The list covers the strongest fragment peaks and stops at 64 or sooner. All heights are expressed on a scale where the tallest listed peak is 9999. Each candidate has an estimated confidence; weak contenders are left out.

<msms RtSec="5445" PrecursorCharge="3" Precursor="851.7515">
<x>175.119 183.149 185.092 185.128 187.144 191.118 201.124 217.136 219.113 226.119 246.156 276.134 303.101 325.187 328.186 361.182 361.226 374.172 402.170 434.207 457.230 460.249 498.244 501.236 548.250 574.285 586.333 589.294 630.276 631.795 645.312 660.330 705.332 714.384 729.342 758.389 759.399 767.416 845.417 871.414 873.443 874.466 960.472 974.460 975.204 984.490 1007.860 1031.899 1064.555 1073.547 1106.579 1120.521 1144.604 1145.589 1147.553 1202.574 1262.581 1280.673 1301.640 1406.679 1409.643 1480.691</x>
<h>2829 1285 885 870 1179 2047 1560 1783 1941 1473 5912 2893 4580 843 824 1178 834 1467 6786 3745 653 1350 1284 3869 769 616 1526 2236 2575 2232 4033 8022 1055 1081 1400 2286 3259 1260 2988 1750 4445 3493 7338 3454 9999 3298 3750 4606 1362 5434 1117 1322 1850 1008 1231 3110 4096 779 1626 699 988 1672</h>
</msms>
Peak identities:
- 175.12: y1+
- 246.16: y2+
- 460.25: y4+
- 589.29: y5+
- 660.33: y6+
- 759.40: y7+
- 873.44: y8+
- 960.47: y9+
- 1073.55: y10+
- 1144.60: y11+
- 1406.68: y13+
- 361.18: b4+
- 498.24: b5+
- 645.31: b6+
- 871.41: b8+
- 984.49: b9+
- 1147.55: b10+
- 574.29: b10++
- 1262.58: b11+
- 631.80: b11++
- 1409.64: b12+
- 705.33: b12++
- 1480.69: b13+
- 974.46: b18-NH3++
- 185.13: AL internal
- 191.12: AF-CO internal
- 201.12: LS internal
- 219.11: AF internal
- 374.17: FPE internal
Proposed peptide: AAFAHFPELYDFALSNVAEVDAR [very high]
Mods: none | Calculated monoisotopic mass: 2552.2336 Da | Mass error: -0.4 ppm | Explained intensity: 50% | Source protein: RNA helicase aquarius (Aqr, Q8CFQ3) | Protein positions: 340-362 | Species: Mus musculus | Measured neutral mass: 2552.233 Da | Order not fixed by the main ion series: A1-A4, P7-E8, V20-D21

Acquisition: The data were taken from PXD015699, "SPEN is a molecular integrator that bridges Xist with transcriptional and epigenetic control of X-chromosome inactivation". organism=Mus musculus. Sample conditions: material: nuclear extract; extract: GFP-trap immunoprecipitate. Protease: trypsin. Measured on Q Exactive HF-X (HCD).